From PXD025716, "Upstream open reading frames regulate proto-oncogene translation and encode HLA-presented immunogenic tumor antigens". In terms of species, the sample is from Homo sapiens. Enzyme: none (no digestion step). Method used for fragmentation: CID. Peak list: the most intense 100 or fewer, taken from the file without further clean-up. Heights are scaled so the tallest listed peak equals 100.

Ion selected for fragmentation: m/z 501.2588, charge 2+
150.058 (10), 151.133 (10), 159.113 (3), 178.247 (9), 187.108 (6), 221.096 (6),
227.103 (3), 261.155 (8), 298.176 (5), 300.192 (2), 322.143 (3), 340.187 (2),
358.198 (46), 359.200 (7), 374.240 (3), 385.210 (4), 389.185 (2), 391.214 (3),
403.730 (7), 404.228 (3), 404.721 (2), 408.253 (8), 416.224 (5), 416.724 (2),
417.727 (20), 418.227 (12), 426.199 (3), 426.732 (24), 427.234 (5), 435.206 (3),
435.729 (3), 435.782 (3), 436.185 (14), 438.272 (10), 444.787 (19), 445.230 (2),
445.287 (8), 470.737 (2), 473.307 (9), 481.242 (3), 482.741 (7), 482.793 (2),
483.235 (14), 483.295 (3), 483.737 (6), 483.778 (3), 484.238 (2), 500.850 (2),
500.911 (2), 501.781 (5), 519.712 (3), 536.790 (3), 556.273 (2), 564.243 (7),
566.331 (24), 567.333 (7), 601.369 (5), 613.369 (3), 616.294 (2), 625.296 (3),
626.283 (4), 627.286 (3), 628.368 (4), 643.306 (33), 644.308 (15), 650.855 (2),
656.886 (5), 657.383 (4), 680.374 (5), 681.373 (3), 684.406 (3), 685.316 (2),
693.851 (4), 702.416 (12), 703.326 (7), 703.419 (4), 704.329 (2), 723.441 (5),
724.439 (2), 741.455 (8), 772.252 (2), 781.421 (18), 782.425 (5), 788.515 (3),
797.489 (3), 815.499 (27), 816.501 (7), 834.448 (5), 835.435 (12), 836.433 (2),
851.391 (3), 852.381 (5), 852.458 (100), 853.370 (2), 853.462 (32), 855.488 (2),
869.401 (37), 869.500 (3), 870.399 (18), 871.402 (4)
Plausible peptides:
  LPQVQNTAM, very strong, 99%
PTMs: none
Theoretical neutral mass: 1000.5012 Da
Precursor mass error: +1.9 ppm
Intensity explained: 32%
Backbone bonds with an ion: 5 of 8
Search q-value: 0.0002
Organism: Homo sapiens
Measured neutral mass: 1000.503 Da
Residues the ladder does not order: L1-V4
Annotated peaks: 150.058 -> y1, 221.096 -> y2, 322.143 -> y3, 436.185 -> y4, 438.272 -> b4, 564.243 -> y5, 566.331 -> b5, 567.333 -> b5 isotope, 680.374 -> b6, 681.373 -> b6 isotope, 781.421 -> b7, 782.425 -> b7 isotope, 834.448 -> b8-18, 835.435 -> b8-17, 836.433 -> b8-17 isotope, 852.458 -> b8, 853.462 -> b8 isotope